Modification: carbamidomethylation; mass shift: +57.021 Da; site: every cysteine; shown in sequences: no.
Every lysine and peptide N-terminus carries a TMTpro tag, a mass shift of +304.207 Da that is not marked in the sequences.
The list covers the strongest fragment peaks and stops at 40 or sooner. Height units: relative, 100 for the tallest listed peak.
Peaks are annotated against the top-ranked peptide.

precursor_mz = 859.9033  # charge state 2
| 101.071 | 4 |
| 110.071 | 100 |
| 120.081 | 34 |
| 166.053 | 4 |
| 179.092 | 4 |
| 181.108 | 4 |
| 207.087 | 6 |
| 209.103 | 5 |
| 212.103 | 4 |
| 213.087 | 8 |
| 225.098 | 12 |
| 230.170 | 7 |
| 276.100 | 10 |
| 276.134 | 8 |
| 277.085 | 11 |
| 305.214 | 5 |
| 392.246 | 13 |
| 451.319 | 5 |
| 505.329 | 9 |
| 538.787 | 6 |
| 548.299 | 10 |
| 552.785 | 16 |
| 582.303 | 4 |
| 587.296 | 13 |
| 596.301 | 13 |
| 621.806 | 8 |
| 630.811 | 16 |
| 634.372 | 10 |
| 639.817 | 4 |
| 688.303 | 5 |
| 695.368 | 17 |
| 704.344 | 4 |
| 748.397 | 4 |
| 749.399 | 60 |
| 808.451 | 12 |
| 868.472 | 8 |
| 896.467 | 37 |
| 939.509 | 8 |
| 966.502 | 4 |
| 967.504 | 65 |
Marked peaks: 166.053 -> y1 | 392.246 -> b1 | 505.329 -> b2 | 634.372 -> b3 | 749.399 -> b4 | 896.467 -> b5 | 967.504 -> b6 | 552.785 -> b7^2 | 596.301 -> b8^2 | 639.817 -> b9^2 | 276.100 -> y2-H2O | 277.085 -> y2-NH3 | 688.303 -> y6-CH4SO | 587.296 -> b8-H2O^2 | 630.811 -> b9-H2O^2 | 704.344 -> b10-H2O^2 | 868.472 -> a5 | 939.509 -> a6 | 181.108 -> internal AH-CO | 207.087 -> internal HS-H2O | 209.103 -> internal AH | 225.098 -> internal HS | 276.134 -> internal FQ | 101.071 -> immonium Q | 110.071 -> immonium H | 120.081 -> immonium F | 305.214 -> cleaved tag
Call: SIEDFAHSSFQM[+15.9949] 99%
Modifications: oxidation on M12
Elemental formula: C69[13C]7H112N16[15N]2O25S
Mass error: -1.3 ppm
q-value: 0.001
Organism: Homo sapiens
Observed mass: 1717.792 Da
Residues the ladder does not order: F10-Q11

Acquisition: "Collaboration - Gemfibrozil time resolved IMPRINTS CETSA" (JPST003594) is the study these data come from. The sample derives from Homo sapiens. Sample conditions: strain: PC3; fraction: 7. The proteins underwent trypsin digestion. These are HCD spectra acquired on Q Exactive.